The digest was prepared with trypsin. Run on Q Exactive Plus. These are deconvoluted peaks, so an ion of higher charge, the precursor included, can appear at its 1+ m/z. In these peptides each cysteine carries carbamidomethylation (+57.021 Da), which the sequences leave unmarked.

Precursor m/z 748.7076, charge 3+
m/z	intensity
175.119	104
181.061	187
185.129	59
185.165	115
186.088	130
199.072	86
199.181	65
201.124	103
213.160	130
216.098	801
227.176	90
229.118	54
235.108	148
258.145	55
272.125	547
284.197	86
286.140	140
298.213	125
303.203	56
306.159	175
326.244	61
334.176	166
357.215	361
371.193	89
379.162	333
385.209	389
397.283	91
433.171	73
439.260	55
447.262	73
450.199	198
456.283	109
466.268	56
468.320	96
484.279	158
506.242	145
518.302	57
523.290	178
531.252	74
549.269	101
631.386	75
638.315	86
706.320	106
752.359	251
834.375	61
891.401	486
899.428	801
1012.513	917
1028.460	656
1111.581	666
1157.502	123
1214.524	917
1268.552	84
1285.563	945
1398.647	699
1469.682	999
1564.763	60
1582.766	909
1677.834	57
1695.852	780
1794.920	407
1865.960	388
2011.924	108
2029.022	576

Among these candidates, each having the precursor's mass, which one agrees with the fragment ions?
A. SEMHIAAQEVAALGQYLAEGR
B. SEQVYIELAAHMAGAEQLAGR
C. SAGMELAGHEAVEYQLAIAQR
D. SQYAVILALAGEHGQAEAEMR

D = SQYAVILALAGEHGQAEAEMR. Matched b and y fragment ions: 1 for A, 1 for B, 3 for C and 21 for D.

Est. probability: 0.99
Fragment matches:
175.119: y(1)
306.159: y(2)
506.242: y(4)
706.320: y(6)
834.375: y(7)
891.401: y(8)
1028.460: y(9)
1157.502: y(10)
1214.524: y(11)
1285.563: y(12)
1398.647: y(13)
1469.682: y(14)
1582.766: y(15)
1695.852: y(16)
1794.920: y(17)
1865.960: y(18)
2029.022: y(19)
216.098: b(2)
379.162: b(3)
450.199: b(4)
549.269: b(5)
1564.763: y(15)-18
1677.834: y(16)-18
199.072: b(2)-17
433.171: b(4)-17
531.252: b(5)-18
185.129: internal LA
185.165: internal VI-28
186.088: internal GQ
199.181: internal IL-28
213.160: internal VI
227.176: internal IL
235.108: internal YA
272.125: internal AEA
284.197: internal AVI
298.213: internal ILA
326.244: internal VIL
334.176: internal YAV
371.193: internal LAGE
397.283: internal AVIL
447.262: internal YAVI